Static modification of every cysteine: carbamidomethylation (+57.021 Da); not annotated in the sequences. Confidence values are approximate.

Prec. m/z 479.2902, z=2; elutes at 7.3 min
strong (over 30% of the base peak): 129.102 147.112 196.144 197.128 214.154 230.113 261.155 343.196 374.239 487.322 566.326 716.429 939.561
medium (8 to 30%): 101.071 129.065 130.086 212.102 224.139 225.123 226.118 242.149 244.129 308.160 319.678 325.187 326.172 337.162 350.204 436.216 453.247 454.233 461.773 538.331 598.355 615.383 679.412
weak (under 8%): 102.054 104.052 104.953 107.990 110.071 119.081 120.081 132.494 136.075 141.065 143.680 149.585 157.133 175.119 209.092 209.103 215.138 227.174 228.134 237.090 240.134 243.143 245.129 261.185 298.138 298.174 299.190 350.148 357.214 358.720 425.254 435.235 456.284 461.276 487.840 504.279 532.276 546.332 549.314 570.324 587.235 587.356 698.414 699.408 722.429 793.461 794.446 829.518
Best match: QLTQLINK (confidence 0.99)
Theoretical neutral mass: 956.5655 Da | Mass error: +0.4 ppm | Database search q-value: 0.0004 | Residues the ladder does not order: none
Ions assigned: 147.11 y1; 261.16 y2; 374.24 y3; 487.32 y4; 615.38 y5; 716.43 y6; 358.72 y6 2+; 829.52 y7; 242.15 b2; 343.20 b3; 129.10 y1-H2O; 130.09 y1-NH3; 243.14 y2-H2O; 244.13 y2-NH3; 357.21 y3-NH3; 598.36 y5-NH3; 698.41 y6-H2O; 699.41 y6-NH3; 350.20 y6-NH3 2+; 224.14 b2-H2O; 225.12 b2-NH3; 325.19 b3-H2O; 326.17 b3-NH3; 453.25 b4-H2O; 454.23 b4-NH3; 566.33 b5-H2O; 679.41 b6-H2O; 793.46 b7-H2O; 794.45 b7-NH3; 101.07 a1; 214.15 a2; 197.13 int. LT-H2O; 212.10 int. TQ-H2O; 215.14 int. LT; 227.17 int. LI; 228.13 int. IN; 230.11 int. TQ; 456.28 int. LTQL

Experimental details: Proteins were digested with trypsin. Spectra from Orbitrap Fusion Lumos.